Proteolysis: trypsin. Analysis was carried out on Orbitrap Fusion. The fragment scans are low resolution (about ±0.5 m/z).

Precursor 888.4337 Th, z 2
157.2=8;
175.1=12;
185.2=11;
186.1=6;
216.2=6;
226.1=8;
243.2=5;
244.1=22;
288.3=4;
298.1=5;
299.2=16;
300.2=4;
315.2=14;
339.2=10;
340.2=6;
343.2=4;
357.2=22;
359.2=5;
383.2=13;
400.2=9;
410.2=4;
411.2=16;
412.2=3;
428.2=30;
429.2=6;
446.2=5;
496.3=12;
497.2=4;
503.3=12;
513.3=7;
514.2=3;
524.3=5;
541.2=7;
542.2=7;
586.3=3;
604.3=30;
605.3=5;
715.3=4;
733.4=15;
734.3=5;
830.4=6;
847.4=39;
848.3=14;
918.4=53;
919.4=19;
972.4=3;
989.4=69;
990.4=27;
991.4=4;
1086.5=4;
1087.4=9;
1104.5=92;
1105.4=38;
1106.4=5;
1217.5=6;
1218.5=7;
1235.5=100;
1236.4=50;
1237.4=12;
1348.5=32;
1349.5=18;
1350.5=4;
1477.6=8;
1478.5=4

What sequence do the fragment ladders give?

The precursor ion (m/z 888.4337, charge 2+) has a neutral mass of 1774.853 Da.

Reading from the C-terminal end, the y series starts at water plus a proton (19.018):
y1 175.1: +156.1 = R
y2 288.3: +113.2 = L/I
y3 359.2: +70.9 = A
y4 446.2: +87.0 = S
y5 503.3: +57.1 = G
y6 604.3: +101.0 = T
y7 733.4: +129.1 = E
y8 847.4: +114.0 = N
y9 918.4: +71.0 = A
y10 989.4: +71.0 = A
y11 1104.5: +115.1 = D
y12 1235.5: +131.0 = M
y13 1348.5: +113.0 = L/I
y14 1477.6: +129.1 = E
Last y -> MH+ (whole peptide): 298.3 = a gap, left open

b ladder, starting at 1.007 for a proton, read from the N-terminus:
b2 185.2: +184.2 = possibly A + L/I, or P + S (order not shown)
b3 299.2: +114.0 = N
b4 428.2: +129.0 = E
b5 541.2: +113.0 = L/I

These singly charged ions give only part of the sequence: <gap 184.2>NELMDAANETGSALR. I and L are not distinguished.

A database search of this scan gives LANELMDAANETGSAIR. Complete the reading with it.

- LA: calculated 184.121, observed 184.2
Peptide mass: 1774.852 Da (calculated).

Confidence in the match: high
What each peak is: {"1235.5": "y_12", "1104.5": "y_11", "989.4": "y_10", "918.4": "y_9", "1236.4": "y_12 isotope", "847.4": "y_8", "1105.4": "y_11 isotope", "1348.5": "y_13", "428.2": "b_4", "604.3": "y_6", "990.4": "y_10 isotope", "919.4": "y_9 isotope", "1349.5": "y_13 isotope", "411.2": "b_4-NH3", "299.2": "b_3", "733.4": "y_7", "848.3": "y_8 isotope", "175.1": "y_1", "503.3": "y_5", "185.2": "b_2", "400.2": "a_4", "1087.4": "y_11-NH3", "1477.6": "y_14", "1218.5": "y_12-NH3", "541.2": "b_5", "513.3": "a_5", "1217.5": "y_12-H2O", "524.3": "b_5-NH3", "446.2": "y_4", "605.3": "y_6 isotope", "734.3": "y_7 isotope", "359.2": "y_3", "1086.5": "y_11-H2O", "1478.5": "y_14 isotope", "288.3": "y_2", "715.3": "y_7-H2O", "410.2": "b_4-H2O", "586.3": "y_6-H2O", "972.4": "y_10-NH3", "412.2": "b_4-NH3 isotope"}